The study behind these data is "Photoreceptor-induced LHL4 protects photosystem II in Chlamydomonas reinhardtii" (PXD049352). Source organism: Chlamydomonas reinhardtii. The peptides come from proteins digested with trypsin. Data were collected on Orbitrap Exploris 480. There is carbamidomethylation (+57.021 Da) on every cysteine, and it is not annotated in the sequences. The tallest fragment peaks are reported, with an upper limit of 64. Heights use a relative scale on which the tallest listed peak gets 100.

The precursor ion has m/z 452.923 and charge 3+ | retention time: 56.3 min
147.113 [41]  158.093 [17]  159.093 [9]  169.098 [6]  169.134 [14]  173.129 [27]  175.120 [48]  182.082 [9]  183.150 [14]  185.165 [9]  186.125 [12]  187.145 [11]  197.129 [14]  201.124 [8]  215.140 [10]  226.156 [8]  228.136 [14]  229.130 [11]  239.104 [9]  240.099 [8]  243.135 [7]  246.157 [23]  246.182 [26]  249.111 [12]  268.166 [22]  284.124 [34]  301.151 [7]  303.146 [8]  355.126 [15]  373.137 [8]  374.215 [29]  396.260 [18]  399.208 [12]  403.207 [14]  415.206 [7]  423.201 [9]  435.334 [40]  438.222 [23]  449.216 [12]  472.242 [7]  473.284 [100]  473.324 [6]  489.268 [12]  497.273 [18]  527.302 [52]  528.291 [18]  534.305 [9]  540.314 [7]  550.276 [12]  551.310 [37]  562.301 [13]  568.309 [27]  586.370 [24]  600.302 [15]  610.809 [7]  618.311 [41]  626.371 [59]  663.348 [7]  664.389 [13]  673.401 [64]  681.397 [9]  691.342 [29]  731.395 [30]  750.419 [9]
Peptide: KPLGMVLEQDVK
Confidence: 0.99
PTMs: none
Intensity explained: 29%
From protein: PDZ domain-containing protein (CHLRE_03g144064v5, A0A2K3DV29)
Residues whose order the peaks leave open: K1-P2, L3-G4, Q9-D10
Fragment assignments: 626.371 [b6], 527.302 [b5], 147.113 [y1], 618.311 [y5], 731.395 [y6], 246.182 [y2], 268.166 [internal-PLG], 396.260 [b4], 355.126 [internal-EQD-H2O], 600.302 [y5-H2O], 399.208 [internal-PLGM], 489.268 [y4], 373.137 [internal-EQD], 226.156 [b2], 472.242 [y4-NH3]